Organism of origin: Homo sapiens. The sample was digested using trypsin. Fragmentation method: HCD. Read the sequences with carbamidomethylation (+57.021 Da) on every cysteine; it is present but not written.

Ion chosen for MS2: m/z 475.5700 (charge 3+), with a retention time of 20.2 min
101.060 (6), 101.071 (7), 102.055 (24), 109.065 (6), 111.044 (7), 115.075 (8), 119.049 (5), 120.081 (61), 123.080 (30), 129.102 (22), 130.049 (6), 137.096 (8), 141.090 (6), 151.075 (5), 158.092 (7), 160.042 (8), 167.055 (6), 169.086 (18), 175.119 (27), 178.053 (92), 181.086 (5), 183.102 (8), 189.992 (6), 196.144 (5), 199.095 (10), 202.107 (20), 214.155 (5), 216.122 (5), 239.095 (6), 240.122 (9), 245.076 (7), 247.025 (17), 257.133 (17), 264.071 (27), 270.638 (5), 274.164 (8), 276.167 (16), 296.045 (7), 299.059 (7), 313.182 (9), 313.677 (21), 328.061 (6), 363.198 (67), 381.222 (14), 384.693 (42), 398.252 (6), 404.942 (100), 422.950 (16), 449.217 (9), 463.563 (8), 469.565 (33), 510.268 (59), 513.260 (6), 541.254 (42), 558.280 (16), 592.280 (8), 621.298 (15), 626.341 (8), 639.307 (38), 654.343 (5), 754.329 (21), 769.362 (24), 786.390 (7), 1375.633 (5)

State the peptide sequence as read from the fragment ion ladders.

Precursor neutral mass is 1423.688 Da (m/z 475.5700, charge state 3+).

With water plus a proton (19.018) as the starting point, the y ladder from the C-terminus reads:
y1 175.119: +156.101 = R
y2 276.167: +101.048 = T
y3 363.198: +87.031 = S
y4 510.268: +147.070 = F
y5 639.307: +129.039 = E
y6 754.329: +115.022 = D
MH+ exceeds the last y ion by 670.37, corresponding to unidentified residues

In the b series, reading runs from the N-terminus and begins at a proton (1.007):
b? 398.252: +397.245 = unidentified residues
b? 558.280: +160.028 = C(+57.02)
b? 786.390: +228.110 = tentatively D + L/I, or E + V, or M + P, order unknown

Between the cleavages of b 558.280 and y 754.329, by the precursor mass: 113.09 = L/I

Partial sequence: [397.245 Da]CLDEFSTR. L is written for L/I.

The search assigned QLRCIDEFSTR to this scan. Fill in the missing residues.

397.245 = QLR (calculated 397.244)
The peptide's calculated mass is 1423.688 Da.

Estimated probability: 0.99
Assigned peaks: 101.071 -> a1, 102.055 -> imm. E, 120.081 -> imm. F, 158.092 -> y1-NH3, 175.119 -> y1, 214.155 -> a2, 245.076 -> internal DE, 270.638 -> b4-H2O 2+, 276.167 -> y2, 363.198 -> y3, 381.222 -> b3-NH3, 384.693 -> b6-H2O 2+, 398.252 -> b3, 449.217 -> b7-H2O 2+, 469.565 -> precursor-H2O 3+, 510.268 -> y4, 541.254 -> b4-NH3, 558.280 -> b4, 592.280 -> y9 2+, 621.298 -> y5-H2O, 639.307 -> y5, 654.343 -> b5-NH3, 754.329 -> y6, 769.362 -> b6-NH3, 786.390 -> b6